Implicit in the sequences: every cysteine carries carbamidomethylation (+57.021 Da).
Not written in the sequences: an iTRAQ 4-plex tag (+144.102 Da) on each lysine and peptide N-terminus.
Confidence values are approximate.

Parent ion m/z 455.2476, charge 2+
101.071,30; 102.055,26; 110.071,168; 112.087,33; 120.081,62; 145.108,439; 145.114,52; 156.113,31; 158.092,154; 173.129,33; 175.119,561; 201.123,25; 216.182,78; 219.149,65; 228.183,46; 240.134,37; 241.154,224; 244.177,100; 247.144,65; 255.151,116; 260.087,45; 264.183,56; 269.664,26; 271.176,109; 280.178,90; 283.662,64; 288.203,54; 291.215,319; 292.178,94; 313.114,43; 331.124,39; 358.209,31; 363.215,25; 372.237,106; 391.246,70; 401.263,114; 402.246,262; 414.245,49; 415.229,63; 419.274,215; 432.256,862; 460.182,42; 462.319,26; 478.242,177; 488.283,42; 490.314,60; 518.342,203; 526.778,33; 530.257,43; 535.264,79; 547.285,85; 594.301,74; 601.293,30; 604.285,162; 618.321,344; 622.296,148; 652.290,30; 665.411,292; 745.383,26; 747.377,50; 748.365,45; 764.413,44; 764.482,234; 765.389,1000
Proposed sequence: FADGSIR [secure, 99%]
PTMs: only the fixed ones
Molecular formula: C37[13C]3H64N11[15N]O12
Intensity explained: 46%
Cleavages seen: 6 of 6
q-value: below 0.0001
Protein match: Succinate dehydrogenase [ubiquinone] flavoprotein subunit, mitochondrial (Sdha, Q8K2B3)
Order not shown by the fragments: none
Peak assignments:
112.087  immonium R-NH3
120.081  immonium F
145.108  intact tag
158.092  y1-NH3
175.119  y1
260.087  int(DGS)
264.183  a1
271.176  y2-NH3
288.203  y2
292.178  b1
331.124  int(ADGS)
358.209  y3-NH3
363.215  b2
414.245  y4-H2O
415.229  y4-NH3
432.256  y4
478.242  b3
530.257  y5-NH3
535.264  b4
547.285  y5
594.301  a5
601.293  y6-NH3
604.285  b5-H2O
618.321  y6
622.296  b5

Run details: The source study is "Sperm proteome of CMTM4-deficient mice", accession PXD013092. In terms of species, the sample is from Mus musculus. The sample: material: sperm; itraq mix: Cmtm4 knockout and wild type. Protein cleavage by trypsin. Acquisition was done on Q Exactive.